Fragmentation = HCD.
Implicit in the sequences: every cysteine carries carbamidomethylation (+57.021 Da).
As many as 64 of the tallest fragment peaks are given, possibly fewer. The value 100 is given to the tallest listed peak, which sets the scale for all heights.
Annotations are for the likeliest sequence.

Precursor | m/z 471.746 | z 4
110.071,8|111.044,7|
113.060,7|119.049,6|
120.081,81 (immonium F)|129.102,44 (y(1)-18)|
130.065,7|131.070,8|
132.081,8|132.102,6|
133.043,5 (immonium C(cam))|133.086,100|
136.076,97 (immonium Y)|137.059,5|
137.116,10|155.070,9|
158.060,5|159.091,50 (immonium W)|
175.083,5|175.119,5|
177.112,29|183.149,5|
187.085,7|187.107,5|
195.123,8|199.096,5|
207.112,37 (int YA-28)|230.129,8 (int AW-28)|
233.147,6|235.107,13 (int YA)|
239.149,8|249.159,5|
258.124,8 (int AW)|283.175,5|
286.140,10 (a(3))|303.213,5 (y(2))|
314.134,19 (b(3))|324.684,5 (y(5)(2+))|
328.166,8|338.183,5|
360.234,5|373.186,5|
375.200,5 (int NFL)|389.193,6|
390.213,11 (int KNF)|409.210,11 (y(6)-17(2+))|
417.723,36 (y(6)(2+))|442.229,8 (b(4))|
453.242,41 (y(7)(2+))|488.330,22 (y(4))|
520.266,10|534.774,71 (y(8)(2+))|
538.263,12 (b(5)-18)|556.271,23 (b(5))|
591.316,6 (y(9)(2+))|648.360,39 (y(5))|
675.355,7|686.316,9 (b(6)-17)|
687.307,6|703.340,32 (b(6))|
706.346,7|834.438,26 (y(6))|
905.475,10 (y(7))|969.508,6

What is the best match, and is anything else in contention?
(ac)-GDVKNFLYAWCGKRK, very strong